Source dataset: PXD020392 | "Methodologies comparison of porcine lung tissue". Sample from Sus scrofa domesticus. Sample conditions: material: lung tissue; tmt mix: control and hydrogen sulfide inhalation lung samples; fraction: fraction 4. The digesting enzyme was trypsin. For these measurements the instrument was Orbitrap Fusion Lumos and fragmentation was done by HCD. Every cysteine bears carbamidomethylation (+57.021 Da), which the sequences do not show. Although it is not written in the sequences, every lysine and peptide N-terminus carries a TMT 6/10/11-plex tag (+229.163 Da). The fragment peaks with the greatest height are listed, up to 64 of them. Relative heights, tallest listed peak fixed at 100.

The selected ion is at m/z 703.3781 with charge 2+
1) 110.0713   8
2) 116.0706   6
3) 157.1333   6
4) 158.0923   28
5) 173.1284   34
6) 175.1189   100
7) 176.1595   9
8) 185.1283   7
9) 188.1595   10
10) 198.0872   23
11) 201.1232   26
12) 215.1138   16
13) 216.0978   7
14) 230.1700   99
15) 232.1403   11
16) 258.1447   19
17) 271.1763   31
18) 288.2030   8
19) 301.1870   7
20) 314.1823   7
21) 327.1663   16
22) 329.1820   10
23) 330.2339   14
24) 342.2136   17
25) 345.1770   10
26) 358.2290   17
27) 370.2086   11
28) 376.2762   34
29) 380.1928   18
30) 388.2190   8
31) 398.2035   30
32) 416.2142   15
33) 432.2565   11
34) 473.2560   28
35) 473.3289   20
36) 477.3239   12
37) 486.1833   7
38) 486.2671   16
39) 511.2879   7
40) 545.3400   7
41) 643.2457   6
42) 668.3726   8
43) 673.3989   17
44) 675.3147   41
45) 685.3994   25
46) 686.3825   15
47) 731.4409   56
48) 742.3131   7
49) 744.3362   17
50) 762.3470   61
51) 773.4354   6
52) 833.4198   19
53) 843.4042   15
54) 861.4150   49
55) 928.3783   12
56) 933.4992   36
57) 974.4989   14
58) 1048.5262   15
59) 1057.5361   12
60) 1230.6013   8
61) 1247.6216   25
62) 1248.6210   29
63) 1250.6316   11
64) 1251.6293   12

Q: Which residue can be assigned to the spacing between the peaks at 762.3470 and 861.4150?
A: They sit 99.0680 apart, and that matches valine (V) (residue mass 99.0684).

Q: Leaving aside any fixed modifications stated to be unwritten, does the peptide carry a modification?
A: The answer is no.

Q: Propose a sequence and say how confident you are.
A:
1. QDSDSVITVGR (prob. 99%)

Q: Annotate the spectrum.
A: [(158.0923, "y1-NH3"), (173.1284, "int(TV-CO)"), (175.1189, "y1"), (201.1232, "int(TV)"), (215.1138, "y2-NH3"), (230.1700, "cleaved tag"), (232.1403, "y2"), (258.1447, "int(TVG)"), (314.1823, "y3-NH3"), (330.2339, "a1"), (358.2290, "b1"), (432.2565, "y4"), (473.2560, "b2"), (545.3400, "y5"), (675.3147, "b4"), (731.4409, "y7"), (744.3362, "b5-H2O"), (762.3470, "b5"), (833.4198, "a6"), (843.4042, "b6-H2O"), (861.4150, "b6"), (933.4992, "y9"), (974.4989, "b7"), (1048.5262, "y10"), (1057.5361, "b8-H2O")]

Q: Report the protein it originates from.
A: Golgi resident protein GCP60 (A0A8D1CQZ1), residues 389 to 399; number of other genes with the same peptide: 6.

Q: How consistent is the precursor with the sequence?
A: The m/z should be 703.3779 in theory, so the error is +0.3 ppm.